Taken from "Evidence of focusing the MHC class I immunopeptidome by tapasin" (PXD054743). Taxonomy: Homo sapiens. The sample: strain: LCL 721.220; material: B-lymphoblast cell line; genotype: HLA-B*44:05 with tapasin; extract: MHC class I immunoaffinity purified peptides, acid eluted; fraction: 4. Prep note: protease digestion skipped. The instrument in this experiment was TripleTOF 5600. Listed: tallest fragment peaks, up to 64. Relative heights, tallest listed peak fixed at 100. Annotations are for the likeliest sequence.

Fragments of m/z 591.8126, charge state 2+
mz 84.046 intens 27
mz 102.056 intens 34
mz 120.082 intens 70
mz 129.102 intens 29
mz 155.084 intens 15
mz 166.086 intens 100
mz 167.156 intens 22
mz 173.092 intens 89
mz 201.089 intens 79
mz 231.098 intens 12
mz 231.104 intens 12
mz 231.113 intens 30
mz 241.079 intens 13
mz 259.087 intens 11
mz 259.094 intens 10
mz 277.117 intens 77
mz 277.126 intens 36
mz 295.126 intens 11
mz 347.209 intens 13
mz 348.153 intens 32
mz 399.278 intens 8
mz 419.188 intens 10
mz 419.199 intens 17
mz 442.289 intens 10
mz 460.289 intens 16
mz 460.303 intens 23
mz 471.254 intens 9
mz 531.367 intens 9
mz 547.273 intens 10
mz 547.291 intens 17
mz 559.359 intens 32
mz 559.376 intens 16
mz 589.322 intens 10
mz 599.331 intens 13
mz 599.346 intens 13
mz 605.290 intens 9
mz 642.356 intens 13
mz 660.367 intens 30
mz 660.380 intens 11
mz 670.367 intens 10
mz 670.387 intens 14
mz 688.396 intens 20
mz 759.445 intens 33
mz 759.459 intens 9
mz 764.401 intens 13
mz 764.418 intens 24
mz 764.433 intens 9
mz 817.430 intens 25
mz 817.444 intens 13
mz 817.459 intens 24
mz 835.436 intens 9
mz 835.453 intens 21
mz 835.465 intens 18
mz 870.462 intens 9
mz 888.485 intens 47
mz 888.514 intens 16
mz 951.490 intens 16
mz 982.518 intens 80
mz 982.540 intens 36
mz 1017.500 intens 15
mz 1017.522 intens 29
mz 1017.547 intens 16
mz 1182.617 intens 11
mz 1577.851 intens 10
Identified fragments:
mz,ion
102.06,imm(E)
120.08,imm(F)
166.09,y1
173.09,a2
201.09,b2
231.10,int EE-CO
241.08,int EE-H2O
259.09,int EE
277.12,y2-H2O
295.13,y2
347.21,int FAK
348.15,b3
419.19,b4
460.29,int FAKL
547.27,y9-H2O 2+
547.29,b5
642.36,b6-H2O
660.37,b6
759.45,b7
764.42,y6
817.44,y7-H2O
835.45,y7
870.46,b8-H2O
888.49,b8
982.52,y8
1017.52,b9
Top hit: AEFAKLVEEF
Posterior probability: 99%
Modifications: none
Formula: C56H83N11O17
Precursor error: +11.7 ppm
Intensity explained: 58%
Bonds covered: 8 of 9
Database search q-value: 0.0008
Protein: Midasin (MDN1, Q9NU22)
Location: 2194-2203
Species: Homo sapiens
Order not shown by the fragments: A1-E2